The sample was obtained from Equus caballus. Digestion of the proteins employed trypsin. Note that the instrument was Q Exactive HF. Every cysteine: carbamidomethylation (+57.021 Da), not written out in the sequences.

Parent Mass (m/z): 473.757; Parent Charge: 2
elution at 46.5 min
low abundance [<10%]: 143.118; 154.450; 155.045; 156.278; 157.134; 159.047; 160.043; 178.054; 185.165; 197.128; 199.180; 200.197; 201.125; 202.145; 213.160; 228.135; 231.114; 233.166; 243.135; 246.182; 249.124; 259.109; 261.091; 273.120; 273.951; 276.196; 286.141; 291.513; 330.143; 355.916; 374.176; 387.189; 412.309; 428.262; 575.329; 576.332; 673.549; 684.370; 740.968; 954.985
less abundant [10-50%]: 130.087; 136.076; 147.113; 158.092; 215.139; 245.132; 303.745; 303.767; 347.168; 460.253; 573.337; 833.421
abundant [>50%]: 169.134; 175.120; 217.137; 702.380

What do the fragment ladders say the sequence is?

The neutral mass calculated from the precursor m/z 473.757 and charge 2+ is 945.499 Da.

y ladder, starting at 19.018 for water plus a proton, read from the C-terminus:
y1 175.120: +156.102 = R
y3 347.168: +172.048 = a gap (could be D + G, in either order)
y4 460.253: +113.085 = L/I
y5 573.337: +113.084 = L/I
y6 702.380: +129.043 = E
y7 833.421: +131.041 = M
From the end of the y ladder to the whole peptide (MH+): 113.09 = L/I

The b series goes from the N-terminus, and its starting value is a proton (1.007):
b2 245.132: +244.125 = a gap (could be F + P, or L/I + M, in either order)
b3 374.176: +129.044 = E

Reading, N- to C-terminus: LMELL[172.048]R (unresolved stretches are given as masses). Leu and Ile weigh the same, so both are written L.

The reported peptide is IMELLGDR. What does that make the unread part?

GD accounts for the 172.048 gap (calc. 172.048).
Its calculated mass is 945.495 Da, and the precursor gives 945.499.

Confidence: almost certain, 99%
Assigned peaks:
- 702.380: y6
- 217.137: a2
- 175.120: y1
- 833.421: y7
- 573.337: y5
- 460.253: y4
- 347.168: y3
- 158.092: y1-NH3
- 245.132: b2
- 215.139: int. EL-CO
- 243.135: int. EL
- 374.176: b3
- 684.370: y6-H2O
- 261.091: int. ME
- 273.120: y2-NH3
- 330.143: y3-NH3
- 286.141: int. LGD